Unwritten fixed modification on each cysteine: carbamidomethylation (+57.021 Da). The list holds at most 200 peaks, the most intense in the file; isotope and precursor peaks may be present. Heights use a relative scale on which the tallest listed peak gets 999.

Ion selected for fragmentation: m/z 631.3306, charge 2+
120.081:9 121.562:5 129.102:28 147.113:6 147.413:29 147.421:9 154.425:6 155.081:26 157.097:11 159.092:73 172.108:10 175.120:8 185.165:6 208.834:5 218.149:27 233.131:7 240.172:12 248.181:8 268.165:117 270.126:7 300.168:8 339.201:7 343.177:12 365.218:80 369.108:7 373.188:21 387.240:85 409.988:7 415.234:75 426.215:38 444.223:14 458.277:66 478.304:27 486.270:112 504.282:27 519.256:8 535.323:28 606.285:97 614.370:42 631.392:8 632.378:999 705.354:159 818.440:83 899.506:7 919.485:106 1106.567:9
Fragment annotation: a1 = 129.102 | b1 = 157.097 | W immonium = 159.092 | y1 = 175.120 | b2 = 343.177 | y3-NH3 = 373.188 | b3-H2O = 426.215 | b3 = 444.223 | y4 = 519.256 | y5 = 606.285 | y6 = 705.354 | y7 = 818.440 | y8 = 919.485
Best candidate: [Carbamyl]-LWTLVSEQSR - strong
Formula: C55H88N16O18
Theoretical neutral mass: 1260.6463 Da
Precursor mass error: +0.3 ppm
Cleavages seen: 7 of 9
Species: Trichoplusia ni
Neutral mass: 1260.647 Da
Order not shown by the fragments: E7-S9

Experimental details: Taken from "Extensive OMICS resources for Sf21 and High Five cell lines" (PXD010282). Organisms in this study: Spodoptera frugiperda and Trichoplusia ni. Sample details: strain: High Five; material: cells; extract: tryptic peptides, high pH reversed-phase prefractionated; method: MaxQuant Andromeda peak list, HCD FTMS. Proteins were subjected to digestion with trypsin. Fragment m/z values are singly charged equivalents where a charge could be assigned, and as recorded otherwise.